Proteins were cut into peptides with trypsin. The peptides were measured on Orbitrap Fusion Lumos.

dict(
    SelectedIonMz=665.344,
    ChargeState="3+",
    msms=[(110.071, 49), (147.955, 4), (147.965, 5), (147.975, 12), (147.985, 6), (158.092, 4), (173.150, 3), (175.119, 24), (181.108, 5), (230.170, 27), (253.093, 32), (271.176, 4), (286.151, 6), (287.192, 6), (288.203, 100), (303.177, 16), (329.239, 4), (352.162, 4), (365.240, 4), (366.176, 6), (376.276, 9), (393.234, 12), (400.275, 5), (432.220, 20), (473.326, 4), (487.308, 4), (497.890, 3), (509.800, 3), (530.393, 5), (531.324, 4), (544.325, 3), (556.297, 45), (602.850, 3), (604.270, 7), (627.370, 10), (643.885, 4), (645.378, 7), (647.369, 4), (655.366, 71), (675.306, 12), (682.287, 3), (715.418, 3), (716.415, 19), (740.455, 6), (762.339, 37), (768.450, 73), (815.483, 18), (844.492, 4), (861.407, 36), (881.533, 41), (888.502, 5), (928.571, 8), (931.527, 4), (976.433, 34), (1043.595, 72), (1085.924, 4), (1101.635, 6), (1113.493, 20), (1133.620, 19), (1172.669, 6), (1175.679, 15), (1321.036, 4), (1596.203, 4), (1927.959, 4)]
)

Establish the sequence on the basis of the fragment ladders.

The precursor is at m/z 665.344, its charge is 3+, and its neutral mass is 1993.010 Da.

We read the y series from the C-terminus, starting from water plus a proton (19.018):
y1 175.119: +156.101 = R
y2 303.177: +128.058 = Q
y3 432.220: +129.043 = E
y5 604.270: +172.050 = a gap (could be D + G, in either order)
y6 675.306: +71.036 = A
y7 762.339: +87.033 = S
y8 861.407: +99.068 = V
y9 976.433: +115.026 = D
y10 1113.493: +137.060 = H
Delta mass, final y ion to intact peptide (MH+): 880.52 = an open gap

In the b series, reading runs from the N-terminus and begins at a proton (1.007):
b1 393.234: +392.227 = Y with the terminal +229.16
b2 556.297: +163.063 = Y
b3 655.366: +99.069 = V
b4 768.450: +113.084 = L/I
b5 881.533: +113.083 = L/I
b7 1133.620: +252.087 = a gap (could be D + H, in either order)

Partial sequence: (+229.16)-YYVLLHDVSA[172.050]EQR. Read L as L or I.

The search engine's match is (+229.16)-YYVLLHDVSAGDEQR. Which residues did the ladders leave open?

- GD: calculated 172.048, observed 172.050
Its calculated mass is 1993.011 Da, and the precursor gives 1993.010.

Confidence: 0.99
Annotation: 110.071 is imm(H), 158.092 is y1-NH3, 175.119 is y1, 230.170 is intact tag, 253.093 is internal HD, 286.151 is y2-NH3, 303.177 is y2, 352.162 is internal HDV, 365.240 is a1, 366.176 is internal LHD, 393.234 is b1, 432.220 is y3, 509.800 is b6^2, 556.297 is b2, 604.270 is y5, 627.370 is a3, 655.366 is b3, 675.306 is y6, 740.455 is a4, 762.339 is y7, 768.450 is b4, 861.407 is y8, 881.533 is b5, 976.433 is y9, 1113.493 is y10, 1133.620 is b7